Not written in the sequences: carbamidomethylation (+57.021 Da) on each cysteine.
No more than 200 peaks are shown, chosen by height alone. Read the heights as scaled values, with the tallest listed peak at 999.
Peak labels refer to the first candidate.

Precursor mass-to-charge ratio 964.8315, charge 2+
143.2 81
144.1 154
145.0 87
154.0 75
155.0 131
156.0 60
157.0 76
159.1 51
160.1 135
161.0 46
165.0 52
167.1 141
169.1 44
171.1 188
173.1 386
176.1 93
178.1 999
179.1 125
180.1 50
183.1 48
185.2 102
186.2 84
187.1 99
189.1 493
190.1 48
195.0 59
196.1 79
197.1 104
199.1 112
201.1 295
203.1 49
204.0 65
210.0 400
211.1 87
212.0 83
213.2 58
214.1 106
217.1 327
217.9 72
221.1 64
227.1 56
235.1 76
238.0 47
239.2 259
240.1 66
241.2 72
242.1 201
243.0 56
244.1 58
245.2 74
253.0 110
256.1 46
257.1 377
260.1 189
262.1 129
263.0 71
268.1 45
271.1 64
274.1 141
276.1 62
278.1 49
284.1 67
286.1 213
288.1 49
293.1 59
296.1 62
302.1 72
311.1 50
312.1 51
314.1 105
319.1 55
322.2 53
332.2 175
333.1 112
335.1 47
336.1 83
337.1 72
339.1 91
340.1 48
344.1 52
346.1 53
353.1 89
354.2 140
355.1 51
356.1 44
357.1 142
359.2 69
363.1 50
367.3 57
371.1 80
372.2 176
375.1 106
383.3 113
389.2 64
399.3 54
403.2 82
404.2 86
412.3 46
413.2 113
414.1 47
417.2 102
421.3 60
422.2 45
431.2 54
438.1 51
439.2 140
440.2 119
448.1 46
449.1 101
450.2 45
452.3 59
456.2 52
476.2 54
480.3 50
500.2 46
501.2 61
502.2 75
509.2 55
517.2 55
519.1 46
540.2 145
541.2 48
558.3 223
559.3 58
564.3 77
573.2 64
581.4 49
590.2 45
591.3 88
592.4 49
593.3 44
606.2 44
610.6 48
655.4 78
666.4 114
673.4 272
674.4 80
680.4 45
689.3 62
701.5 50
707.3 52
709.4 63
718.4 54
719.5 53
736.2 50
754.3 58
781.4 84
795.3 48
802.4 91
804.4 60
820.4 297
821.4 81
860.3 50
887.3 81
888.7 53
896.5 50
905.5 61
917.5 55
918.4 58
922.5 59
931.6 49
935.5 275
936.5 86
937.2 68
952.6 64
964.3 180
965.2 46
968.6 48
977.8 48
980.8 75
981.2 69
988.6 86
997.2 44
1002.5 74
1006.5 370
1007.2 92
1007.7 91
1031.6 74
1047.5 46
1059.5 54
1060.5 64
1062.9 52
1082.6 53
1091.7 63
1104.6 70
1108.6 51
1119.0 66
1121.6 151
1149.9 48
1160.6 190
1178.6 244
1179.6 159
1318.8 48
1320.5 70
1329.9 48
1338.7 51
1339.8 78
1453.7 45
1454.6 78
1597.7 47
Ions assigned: [(189.1, "a2"), (257.1, "y2"), (1006.5, "y8"), (217.1, "b2"), (820.4, "y6"), (935.5, "y7"), (673.4, "y5"), (239.2, "y2-H2O"), (1178.6, "y10"), (558.3, "y4"), (372.2, "y3"), (332.2, "b3"), (1179.6, "y10 13C"), (1121.6, "y9"), (354.2, "y3-H2O"), (199.1, "b2-H2O"), (314.1, "b3-H2O"), (802.4, "y6-H2O"), (591.3, "b6"), (936.5, "y7 13C"), (821.4, "y6 13C"), (674.4, "y5 13C"), (655.4, "y5-H2O"), (1320.5, "y11-H2O"), (573.2, "b6-H2O"), (389.2, "b4"), (559.3, "y4 13C"), (476.2, "b5"), (159.1, "W immonium"), (1597.7, "y14")]
Peptide candidates:
1. SEDGSDCGDADFDWDHT [99%]
Molecular formula: C77H101N21O36S; Share of listed intensity explained: 26%; Bonds covered: 14 of 16; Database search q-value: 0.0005; Neutral mass: 1927.648 Da; Specificity: one end was not made by the enzyme; Order not shown by the fragments: S1-E2, H16-T17

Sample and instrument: Peptides were generated by digestion with trypsin. Fragmentation was done with HCD. Fragment m/z values are accurate only to about 0.5.